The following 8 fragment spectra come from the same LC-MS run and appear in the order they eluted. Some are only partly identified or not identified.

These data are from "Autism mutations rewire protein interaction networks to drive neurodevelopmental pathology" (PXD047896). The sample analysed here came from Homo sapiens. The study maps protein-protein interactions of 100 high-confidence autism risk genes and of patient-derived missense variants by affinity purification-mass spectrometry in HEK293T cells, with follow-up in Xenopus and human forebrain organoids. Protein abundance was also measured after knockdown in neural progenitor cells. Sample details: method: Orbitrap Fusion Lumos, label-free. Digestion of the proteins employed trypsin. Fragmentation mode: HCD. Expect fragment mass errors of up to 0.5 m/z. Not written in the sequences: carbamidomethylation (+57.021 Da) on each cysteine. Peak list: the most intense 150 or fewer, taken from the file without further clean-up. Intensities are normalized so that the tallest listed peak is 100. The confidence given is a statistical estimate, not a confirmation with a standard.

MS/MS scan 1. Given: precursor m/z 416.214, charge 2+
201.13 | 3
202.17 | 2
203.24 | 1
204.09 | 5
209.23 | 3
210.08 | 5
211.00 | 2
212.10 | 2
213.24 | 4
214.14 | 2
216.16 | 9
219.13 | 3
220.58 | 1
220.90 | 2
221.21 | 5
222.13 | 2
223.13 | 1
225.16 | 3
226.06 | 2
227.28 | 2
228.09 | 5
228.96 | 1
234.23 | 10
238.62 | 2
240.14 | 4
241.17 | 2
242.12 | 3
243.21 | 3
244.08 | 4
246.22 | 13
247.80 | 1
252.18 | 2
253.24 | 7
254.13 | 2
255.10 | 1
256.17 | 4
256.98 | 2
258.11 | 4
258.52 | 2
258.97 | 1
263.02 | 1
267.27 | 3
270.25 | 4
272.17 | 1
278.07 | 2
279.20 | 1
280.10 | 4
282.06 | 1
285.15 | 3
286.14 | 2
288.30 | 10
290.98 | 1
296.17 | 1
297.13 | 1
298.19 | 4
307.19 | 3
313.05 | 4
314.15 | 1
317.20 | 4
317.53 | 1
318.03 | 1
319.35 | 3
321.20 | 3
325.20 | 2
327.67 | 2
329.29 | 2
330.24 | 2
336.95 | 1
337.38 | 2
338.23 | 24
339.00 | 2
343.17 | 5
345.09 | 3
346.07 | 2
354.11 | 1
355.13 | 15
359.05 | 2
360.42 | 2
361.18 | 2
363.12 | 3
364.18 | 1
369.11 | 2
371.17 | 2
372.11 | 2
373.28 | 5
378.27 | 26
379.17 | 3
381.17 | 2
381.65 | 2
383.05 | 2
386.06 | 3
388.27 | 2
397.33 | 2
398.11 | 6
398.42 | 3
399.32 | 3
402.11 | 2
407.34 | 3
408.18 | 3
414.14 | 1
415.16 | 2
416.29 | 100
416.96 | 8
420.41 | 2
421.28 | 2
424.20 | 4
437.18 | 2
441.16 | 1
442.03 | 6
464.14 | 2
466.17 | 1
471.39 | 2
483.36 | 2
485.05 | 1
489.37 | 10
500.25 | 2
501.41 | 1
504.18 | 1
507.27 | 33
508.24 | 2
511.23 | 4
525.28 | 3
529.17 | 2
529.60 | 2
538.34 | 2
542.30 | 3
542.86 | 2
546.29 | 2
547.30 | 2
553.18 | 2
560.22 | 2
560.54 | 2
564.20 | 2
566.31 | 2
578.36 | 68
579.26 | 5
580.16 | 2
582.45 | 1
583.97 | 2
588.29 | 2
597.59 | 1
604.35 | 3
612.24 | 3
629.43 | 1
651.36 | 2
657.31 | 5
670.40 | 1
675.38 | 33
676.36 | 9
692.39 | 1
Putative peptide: GVPAEGSSK
Posterior probability: 99%
Mods: none | Intensity explained: 34% | Bond coverage: 6 of 8
Assignments: 216.16 is y2-H2O, 234.23 is y2, 321.20 is y3, 325.20 is b4, 338.23 is y7++, 378.27 is y4, 379.17 is y4 isotope, 489.37 is y5-H2O, 507.27 is y5, 508.24 is y5 isotope, 578.36 is y6, 579.26 is y6 isotope, 675.38 is y7, 676.36 is y7 isotope

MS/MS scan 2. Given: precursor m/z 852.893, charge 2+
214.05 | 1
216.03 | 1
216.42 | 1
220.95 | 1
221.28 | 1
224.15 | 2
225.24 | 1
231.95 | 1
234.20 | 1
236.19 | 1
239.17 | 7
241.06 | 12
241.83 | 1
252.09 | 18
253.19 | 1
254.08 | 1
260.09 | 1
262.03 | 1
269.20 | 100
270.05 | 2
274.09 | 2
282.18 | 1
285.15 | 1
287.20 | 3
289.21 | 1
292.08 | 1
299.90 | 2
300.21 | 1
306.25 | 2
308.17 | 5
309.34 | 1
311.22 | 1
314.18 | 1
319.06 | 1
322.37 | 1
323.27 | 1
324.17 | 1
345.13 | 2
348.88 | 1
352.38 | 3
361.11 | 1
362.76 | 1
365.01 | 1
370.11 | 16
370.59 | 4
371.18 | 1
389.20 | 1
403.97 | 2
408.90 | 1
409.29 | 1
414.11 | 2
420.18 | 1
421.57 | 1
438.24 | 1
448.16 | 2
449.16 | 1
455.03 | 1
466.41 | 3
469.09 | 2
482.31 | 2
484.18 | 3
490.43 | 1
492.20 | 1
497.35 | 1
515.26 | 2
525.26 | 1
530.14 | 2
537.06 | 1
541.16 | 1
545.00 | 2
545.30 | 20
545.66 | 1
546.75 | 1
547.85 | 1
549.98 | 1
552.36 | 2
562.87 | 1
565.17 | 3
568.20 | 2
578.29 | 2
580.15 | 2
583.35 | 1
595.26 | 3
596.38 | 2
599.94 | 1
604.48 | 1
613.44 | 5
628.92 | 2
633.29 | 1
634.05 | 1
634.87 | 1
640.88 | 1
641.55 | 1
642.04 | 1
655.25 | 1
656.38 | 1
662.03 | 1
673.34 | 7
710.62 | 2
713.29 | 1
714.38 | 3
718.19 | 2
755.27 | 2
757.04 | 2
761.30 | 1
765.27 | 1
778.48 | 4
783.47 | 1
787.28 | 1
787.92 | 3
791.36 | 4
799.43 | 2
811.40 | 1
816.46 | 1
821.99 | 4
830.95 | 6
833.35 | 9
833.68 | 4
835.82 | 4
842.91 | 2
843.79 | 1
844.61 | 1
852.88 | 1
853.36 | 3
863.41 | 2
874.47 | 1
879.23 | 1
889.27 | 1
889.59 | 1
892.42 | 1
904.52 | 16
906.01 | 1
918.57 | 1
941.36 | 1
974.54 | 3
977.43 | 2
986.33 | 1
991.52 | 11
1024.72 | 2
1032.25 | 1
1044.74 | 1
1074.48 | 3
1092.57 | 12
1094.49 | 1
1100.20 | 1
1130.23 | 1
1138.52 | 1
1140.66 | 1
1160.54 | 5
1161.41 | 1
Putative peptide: MHTGGETSACKPSSVR
Posterior probability: 99%
Mods: only the fixed ones | Intensity explained: 57% | Bond coverage: 10 of 15
Assignments: 241.06 is a2, 252.09 is b2-NH3, 269.20 is b2, 274.09 is y2, 352.38 is b3-H2O, 370.11 is b3, 466.41 is b5-H2O, 484.18 is b5, 545.30 is y5, 595.26 is b6-H2O, 613.44 is b6, 673.34 is y6, 714.38 is b7, 833.35 is y7, 904.52 is y8, 974.54 is y9-NH3, 991.52 is y9, 1074.48 is y10-H2O, 1092.57 is y10, 1160.54 is b11, 1161.41 is b11 isotope

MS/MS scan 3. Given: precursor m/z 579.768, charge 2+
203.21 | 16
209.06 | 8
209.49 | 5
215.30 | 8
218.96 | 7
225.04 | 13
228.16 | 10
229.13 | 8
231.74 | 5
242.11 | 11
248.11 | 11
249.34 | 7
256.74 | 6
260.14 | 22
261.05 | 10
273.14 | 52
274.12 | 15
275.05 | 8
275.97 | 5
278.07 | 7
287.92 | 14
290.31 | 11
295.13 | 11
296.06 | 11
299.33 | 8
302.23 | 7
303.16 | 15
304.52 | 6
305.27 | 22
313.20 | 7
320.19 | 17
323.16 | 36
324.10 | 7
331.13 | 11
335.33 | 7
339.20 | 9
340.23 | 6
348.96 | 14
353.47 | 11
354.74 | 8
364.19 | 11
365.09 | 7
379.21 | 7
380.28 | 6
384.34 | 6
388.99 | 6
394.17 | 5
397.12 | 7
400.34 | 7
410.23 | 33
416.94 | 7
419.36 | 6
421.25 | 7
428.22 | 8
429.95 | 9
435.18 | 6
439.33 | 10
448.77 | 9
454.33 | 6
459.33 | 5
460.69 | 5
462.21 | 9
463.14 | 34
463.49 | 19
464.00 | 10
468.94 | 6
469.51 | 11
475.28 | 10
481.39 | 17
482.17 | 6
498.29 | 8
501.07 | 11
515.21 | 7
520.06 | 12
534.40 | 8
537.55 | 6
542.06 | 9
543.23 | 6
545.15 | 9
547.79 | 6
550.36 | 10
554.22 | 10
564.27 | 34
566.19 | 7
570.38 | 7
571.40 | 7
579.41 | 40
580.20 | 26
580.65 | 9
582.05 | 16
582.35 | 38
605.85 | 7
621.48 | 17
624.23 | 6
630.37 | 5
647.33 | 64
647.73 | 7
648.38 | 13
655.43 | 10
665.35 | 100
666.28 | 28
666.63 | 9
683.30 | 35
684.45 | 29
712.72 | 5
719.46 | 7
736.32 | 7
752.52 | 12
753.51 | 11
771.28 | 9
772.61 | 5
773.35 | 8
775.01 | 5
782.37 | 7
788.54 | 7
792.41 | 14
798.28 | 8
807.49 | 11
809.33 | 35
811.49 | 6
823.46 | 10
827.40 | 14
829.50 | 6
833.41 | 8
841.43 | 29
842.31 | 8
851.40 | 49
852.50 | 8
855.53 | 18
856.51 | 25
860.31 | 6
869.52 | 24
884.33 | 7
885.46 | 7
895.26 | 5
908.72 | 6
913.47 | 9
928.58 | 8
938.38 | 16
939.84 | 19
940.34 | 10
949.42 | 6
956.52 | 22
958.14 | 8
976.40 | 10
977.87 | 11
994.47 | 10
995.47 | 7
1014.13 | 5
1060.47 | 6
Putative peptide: no peptide assigned

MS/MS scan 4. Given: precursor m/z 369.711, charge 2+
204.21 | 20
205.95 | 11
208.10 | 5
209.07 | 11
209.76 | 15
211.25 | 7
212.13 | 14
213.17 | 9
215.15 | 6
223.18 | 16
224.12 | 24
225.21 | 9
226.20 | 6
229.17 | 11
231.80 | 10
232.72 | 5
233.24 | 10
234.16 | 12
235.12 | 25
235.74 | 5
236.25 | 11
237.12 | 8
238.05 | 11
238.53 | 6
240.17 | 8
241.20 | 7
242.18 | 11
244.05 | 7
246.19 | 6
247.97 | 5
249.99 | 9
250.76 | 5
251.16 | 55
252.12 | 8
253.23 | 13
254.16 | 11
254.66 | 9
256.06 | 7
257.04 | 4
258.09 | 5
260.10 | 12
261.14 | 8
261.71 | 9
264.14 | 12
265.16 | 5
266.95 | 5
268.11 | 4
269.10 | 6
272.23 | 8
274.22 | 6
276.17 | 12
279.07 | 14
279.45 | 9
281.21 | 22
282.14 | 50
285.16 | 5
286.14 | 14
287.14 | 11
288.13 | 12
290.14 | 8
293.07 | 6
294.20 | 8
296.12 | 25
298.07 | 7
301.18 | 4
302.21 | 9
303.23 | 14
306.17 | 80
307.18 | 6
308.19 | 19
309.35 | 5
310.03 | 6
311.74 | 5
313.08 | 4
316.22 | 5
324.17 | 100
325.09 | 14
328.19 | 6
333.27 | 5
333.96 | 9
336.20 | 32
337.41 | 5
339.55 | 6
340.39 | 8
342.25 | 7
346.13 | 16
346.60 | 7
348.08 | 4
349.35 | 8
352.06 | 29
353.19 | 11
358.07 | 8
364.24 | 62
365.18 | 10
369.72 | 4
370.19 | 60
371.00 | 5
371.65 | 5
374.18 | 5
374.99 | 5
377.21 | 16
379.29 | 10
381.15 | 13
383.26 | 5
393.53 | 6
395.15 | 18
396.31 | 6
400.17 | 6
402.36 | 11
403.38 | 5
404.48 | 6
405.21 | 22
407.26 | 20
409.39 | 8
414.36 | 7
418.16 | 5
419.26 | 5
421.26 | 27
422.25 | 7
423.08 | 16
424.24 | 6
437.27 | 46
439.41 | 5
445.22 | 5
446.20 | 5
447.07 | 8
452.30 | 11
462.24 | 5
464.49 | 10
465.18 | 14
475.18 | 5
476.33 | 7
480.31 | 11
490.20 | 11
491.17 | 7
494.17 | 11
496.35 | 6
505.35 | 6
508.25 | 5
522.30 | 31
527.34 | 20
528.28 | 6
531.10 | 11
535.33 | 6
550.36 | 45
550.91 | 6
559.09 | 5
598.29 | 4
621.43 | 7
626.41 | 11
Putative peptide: unknown

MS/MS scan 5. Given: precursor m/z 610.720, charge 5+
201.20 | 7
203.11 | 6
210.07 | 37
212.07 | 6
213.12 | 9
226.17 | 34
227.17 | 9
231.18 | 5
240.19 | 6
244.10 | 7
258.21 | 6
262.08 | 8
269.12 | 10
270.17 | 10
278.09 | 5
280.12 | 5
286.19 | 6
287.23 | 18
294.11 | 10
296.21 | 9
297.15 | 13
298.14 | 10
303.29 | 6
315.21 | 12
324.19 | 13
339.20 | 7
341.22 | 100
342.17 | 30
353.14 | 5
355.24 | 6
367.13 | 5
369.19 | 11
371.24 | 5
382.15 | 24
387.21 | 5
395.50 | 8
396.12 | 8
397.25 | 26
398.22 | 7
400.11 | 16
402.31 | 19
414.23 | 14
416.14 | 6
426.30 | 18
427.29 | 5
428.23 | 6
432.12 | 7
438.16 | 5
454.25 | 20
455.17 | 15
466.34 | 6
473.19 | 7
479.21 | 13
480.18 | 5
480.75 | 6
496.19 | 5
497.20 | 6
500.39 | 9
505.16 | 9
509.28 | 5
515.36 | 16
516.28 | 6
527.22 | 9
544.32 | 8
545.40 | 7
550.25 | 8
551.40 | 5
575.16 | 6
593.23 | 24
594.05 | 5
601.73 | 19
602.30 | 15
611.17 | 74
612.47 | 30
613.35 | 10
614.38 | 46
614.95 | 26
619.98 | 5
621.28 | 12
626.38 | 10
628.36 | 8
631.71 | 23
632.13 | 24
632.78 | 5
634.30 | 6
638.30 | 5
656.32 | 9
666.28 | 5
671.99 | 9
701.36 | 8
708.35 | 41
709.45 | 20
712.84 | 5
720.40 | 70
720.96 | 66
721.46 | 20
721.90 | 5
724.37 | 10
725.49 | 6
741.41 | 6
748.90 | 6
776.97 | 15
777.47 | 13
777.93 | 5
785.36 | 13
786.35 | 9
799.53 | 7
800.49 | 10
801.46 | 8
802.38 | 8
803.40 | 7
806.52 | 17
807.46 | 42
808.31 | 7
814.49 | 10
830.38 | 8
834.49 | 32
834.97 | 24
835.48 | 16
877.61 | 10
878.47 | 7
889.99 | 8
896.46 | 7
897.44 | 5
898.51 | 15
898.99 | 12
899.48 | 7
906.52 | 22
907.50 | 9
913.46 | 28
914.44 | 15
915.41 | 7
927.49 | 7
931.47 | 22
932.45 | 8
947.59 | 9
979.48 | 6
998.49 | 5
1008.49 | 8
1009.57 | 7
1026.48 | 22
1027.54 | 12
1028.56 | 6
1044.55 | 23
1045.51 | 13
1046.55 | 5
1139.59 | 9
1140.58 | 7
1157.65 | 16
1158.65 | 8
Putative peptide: ETGEKEEQLIPQDIPDGHRAPPPLVQR
Posterior probability: 99%
Mods: none | Intensity explained: 24% | Bond coverage: 14 of 26
Assignments: 203.11 is a2, 213.12 is b2-H2O, 231.18 is b2, 303.29 is y2, 402.31 is y3, 515.36 is y4, 516.28 is y4 isotope, 614.38 is y11++, 656.32 is b6-H2O, 720.40 is y13++, 776.97 is y14++, 785.36 is b7-H2O, 806.52 is y7, 834.49 is y15++, 877.61 is y8, 878.47 is y8 isotope, 898.51 is y16++, 913.46 is b8-H2O, 914.44 is b8-H2O isotope, 931.47 is b8, 932.45 is b8 isotope, 1026.48 is b9-H2O, 1027.54 is b9-H2O isotope, 1044.55 is b9, 1045.51 is b9 isotope, 1139.59 is b10-H2O, 1157.65 is b10, 1158.65 is b10 isotope

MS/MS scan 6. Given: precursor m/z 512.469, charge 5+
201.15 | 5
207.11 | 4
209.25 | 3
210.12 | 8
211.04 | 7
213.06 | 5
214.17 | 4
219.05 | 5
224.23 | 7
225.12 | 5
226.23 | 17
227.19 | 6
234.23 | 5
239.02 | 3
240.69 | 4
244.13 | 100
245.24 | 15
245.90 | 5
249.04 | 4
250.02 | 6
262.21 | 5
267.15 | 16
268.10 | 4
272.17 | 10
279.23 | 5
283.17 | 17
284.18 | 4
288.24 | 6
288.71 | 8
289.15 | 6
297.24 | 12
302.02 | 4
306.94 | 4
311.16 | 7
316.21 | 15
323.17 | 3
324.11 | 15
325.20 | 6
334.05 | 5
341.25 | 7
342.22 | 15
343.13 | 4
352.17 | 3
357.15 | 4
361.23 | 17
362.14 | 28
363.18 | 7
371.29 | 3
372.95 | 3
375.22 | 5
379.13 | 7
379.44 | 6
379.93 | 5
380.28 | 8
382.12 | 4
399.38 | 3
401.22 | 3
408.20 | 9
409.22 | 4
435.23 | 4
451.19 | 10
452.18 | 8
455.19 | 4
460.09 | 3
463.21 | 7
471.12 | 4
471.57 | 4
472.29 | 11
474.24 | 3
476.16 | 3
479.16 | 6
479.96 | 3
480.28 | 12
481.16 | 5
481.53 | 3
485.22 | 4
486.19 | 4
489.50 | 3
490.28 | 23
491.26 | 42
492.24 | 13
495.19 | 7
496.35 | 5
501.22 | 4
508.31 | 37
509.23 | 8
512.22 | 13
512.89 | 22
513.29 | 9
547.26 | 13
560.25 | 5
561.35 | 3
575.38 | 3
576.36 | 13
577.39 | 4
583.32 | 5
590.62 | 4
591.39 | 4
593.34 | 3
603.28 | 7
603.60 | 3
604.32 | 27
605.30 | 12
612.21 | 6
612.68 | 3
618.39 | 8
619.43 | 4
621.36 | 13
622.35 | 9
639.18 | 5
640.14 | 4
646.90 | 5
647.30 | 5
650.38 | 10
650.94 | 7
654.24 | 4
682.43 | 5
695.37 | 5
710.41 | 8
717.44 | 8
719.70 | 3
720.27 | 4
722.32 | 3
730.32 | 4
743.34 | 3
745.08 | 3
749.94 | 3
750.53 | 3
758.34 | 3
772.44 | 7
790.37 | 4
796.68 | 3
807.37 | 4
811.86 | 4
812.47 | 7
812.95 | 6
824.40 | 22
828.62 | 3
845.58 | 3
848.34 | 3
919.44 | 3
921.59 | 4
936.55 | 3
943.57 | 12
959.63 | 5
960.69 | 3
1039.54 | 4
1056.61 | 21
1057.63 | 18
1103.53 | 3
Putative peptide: QLHEIPAFYCPDKNKVNFIPK
Posterior probability: 99%
Mods: only the fixed ones | Intensity explained: 34% | Bond coverage: 10 of 20
Assignments: 226.23 is y2-H2O, 244.13 is y2, 361.23 is b3-H2O, 362.14 is b3-NH3, 363.18 is b3-NH3 isotope, 379.13 is b3, 480.28 is y8++ or a4, 490.28 is b4-H2O, 491.26 is b4-NH3, 492.24 is b4-NH3 isotope, 508.31 is b4, 604.32 is b5-NH3, 605.30 is b5-NH3 isotope, 618.39 is y5, 619.43 is y5 isotope, 621.36 is b5, 650.38 is y11++, 717.44 is y6, 845.58 is y7, 936.55 is b8, 959.63 is y8, 960.69 is y8 isotope

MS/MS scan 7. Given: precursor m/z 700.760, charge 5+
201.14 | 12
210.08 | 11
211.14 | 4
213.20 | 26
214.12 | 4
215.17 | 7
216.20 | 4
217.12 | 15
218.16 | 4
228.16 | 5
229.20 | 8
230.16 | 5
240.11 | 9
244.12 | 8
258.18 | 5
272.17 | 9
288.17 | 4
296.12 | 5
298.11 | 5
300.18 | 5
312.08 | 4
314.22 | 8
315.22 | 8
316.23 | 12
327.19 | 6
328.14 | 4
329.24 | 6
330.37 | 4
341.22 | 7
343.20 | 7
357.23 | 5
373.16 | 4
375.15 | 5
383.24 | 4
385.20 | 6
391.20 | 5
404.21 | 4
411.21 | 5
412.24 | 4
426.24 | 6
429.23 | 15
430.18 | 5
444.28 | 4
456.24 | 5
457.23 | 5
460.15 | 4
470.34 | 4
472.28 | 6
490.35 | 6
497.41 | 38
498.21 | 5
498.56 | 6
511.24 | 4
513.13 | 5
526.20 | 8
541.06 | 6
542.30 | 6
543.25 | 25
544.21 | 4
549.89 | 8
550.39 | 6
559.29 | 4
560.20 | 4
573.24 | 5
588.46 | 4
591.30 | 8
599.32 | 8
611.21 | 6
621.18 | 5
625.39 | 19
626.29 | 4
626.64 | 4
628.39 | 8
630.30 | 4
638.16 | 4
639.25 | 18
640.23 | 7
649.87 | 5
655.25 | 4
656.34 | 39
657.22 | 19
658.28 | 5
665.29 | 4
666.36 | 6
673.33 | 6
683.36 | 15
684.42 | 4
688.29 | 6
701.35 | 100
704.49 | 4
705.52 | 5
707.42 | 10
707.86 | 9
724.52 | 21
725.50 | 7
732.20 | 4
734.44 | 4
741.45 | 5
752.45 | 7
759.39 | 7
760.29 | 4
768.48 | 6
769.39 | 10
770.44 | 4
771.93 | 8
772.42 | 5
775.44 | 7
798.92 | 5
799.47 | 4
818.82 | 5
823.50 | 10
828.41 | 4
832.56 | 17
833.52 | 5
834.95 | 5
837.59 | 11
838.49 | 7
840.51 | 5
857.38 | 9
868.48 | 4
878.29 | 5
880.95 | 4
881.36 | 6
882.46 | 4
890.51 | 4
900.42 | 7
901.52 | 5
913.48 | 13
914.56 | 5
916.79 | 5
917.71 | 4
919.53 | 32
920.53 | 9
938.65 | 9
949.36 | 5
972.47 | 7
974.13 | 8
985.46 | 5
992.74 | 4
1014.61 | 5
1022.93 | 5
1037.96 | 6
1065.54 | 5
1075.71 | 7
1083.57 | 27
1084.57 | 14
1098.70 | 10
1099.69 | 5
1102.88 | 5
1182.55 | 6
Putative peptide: VIPSEDNLISEVEKDASMEDTVCTIVKPKPR
Posterior probability: 99%
Mods: only the fixed ones | Intensity explained: 16% | Bond coverage: 11 of 30
Assignments: 213.20 is b2, 272.17 is y2, 497.41 is y4, 498.21 is y4 isotope, 625.39 is y5, 626.29 is y5 isotope, 707.42 is y12++ or y6-NH3, 724.52 is y6, 725.50 is y6 isotope, 837.59 is y7, 838.49 is y7 isotope, 868.48 is b8, 880.95 is y15++, 938.65 is y8, 974.13 is y17++, 1098.70 is y9, 1099.69 is y9 isotope

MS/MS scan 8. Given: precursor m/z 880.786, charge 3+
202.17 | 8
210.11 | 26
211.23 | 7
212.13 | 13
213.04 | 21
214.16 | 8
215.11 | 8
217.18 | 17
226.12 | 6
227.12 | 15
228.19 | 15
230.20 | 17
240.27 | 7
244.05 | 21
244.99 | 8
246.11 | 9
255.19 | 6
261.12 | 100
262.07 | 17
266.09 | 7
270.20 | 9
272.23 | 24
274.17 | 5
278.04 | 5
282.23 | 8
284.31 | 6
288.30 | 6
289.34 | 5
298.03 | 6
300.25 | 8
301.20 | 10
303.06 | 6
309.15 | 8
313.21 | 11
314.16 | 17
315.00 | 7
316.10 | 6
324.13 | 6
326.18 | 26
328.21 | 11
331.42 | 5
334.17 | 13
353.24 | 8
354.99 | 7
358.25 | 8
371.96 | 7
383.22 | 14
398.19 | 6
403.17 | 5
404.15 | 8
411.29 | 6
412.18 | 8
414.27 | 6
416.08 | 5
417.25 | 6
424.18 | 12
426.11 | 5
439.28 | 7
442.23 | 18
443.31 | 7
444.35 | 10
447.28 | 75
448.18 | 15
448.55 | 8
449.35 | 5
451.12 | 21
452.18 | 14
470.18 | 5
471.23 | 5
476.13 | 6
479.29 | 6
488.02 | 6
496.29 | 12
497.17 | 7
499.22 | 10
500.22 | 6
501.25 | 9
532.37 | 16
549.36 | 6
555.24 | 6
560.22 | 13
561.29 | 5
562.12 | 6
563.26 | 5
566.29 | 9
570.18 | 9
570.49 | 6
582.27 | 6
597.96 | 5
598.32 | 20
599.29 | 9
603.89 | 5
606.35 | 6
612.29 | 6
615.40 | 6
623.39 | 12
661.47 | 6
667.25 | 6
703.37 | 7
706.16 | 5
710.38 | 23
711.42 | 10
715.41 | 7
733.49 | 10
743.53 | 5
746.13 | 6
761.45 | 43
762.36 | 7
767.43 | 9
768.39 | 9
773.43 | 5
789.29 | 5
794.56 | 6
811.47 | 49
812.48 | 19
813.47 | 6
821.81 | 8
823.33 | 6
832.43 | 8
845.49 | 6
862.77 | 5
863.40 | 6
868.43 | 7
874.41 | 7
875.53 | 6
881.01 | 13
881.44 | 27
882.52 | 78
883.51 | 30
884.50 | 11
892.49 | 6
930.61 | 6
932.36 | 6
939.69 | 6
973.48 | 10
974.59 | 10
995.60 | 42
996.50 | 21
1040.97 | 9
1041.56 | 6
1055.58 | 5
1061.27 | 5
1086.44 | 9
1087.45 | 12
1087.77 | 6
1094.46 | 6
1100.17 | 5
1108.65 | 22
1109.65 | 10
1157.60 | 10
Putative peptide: LM(+15.99)WIPDTKGVYPDLLATSGDYLR
Posterior probability: 99%
Mods: oxidation on M2 | Intensity explained: 26% | Bond coverage: 10 of 22
Assignments: 261.12 is b2, 270.20 is y2-H2O, 288.30 is y2, 447.28 is b3, 448.18 is b3 isotope, 532.37 is a4, 566.29 is y4, 623.39 is y5, 710.38 is y6, 711.42 is y6 isotope, 811.47 is y7, 812.48 is y7 isotope, 995.60 is y9, 996.50 is y9 isotope, 1108.65 is y10, 1109.65 is y10 isotope, 1157.60 is b10